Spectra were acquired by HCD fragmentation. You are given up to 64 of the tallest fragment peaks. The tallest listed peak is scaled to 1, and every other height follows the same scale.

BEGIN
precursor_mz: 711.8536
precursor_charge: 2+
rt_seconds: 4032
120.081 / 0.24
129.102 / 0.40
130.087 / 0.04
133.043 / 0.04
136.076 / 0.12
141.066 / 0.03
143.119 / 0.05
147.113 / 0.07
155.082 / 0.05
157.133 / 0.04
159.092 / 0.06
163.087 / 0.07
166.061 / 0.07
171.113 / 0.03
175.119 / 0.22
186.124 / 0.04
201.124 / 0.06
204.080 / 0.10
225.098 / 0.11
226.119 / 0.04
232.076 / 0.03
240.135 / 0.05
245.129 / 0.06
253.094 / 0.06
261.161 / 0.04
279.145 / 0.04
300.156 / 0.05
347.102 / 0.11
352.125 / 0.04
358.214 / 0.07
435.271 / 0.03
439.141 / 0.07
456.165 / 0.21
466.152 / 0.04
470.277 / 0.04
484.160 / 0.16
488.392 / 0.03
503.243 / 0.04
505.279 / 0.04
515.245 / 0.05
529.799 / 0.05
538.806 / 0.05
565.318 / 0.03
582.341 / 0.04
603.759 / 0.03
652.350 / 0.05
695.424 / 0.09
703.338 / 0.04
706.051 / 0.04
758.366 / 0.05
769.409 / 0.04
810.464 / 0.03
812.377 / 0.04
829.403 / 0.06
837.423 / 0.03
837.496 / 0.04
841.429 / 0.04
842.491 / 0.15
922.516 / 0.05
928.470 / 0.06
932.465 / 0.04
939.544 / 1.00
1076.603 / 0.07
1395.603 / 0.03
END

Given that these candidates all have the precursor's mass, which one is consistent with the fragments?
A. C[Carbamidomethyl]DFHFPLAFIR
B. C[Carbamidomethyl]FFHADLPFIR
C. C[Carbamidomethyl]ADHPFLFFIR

Answer: C
Matched b and y ions stand at 2 for A, 2 for B and 12 for C.

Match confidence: secure
Fragment matches: 120.08: immonium F, 133.04: a1, 175.12: y1, 204.08: a2, 225.10: DH-CO internal, 232.08: b2, 245.13: PF internal, 253.09: DH internal, 261.16: FL internal, 347.10: b3, 358.21: PFL internal, 435.27: y3, 456.17: a4, 466.15: b4-H2O, 470.28: y7²⁺, 484.16: b4, 505.28: PFLF internal, 538.81: y8²⁺, 565.32: y4-NH3, 582.34: y4, 652.35: PFLFF internal, 695.42: y5, 703.34: precursor-NH3²⁺, 842.49: y6, 922.52: y7-NH3, 939.54: y7, 1076.60: y8